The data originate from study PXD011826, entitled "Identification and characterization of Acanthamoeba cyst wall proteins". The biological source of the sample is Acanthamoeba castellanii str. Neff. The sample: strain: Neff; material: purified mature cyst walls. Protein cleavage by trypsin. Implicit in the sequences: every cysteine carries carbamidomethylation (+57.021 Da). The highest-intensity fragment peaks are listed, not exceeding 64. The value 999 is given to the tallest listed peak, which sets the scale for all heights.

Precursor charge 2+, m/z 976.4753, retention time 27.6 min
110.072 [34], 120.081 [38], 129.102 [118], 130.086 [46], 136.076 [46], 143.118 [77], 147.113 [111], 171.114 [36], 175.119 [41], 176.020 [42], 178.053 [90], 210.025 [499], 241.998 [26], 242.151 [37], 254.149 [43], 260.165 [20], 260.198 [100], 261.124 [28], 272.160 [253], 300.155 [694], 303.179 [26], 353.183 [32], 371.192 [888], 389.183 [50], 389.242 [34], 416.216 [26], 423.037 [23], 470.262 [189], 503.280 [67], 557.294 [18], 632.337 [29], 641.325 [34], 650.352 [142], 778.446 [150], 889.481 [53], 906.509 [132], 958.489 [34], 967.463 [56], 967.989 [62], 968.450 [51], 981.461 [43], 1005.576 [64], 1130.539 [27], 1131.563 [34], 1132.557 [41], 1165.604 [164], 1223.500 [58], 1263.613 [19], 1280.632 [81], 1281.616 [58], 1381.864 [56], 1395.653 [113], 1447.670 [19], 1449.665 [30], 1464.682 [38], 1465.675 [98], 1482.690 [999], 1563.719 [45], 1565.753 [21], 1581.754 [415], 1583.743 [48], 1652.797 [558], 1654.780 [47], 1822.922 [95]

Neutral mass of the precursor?
Subtract 1.00728 from the m/z and multiply the result by 2: 1950.936 Da.

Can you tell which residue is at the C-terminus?
It is lysine (K).

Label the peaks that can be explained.
120.081 = imm F, 129.102 = y1-H2O, 130.086 = y1-NH3, 143.118 = GI-CO internal, 147.113 = y1, 171.114 = GI internal, 242.151 = GIA internal, 260.198 = y2, 272.160 = a3, 300.155 = b3, 353.183 = b4-H2O, 371.192 = b4, 389.242 = y3, 470.262 = b5, 503.280 = y4, 557.294 = b6, 632.337 = y5-H2O, 650.352 = y5, 778.446 = y6, 889.481 = y7-NH3, 906.509 = y7, 967.463 = precursor-H2O++, 1005.576 = y8, 1165.604 = y9, 1263.613 = y10-NH3, 1280.632 = y10, 1395.653 = y11, 1449.665 = b13, 1464.682 = y12-H2O, 1465.675 = y12-NH3, 1482.690 = y12, 1563.719 = b14, 1581.754 = y13, 1652.797 = y14, 1822.922 = y16

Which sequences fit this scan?
(ac)-SGIAVSDDCVQKFNELK
Estimated confidence: 99%
Alternatives: none close

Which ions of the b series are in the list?
b3, b4, b5, b6, b13 and b14.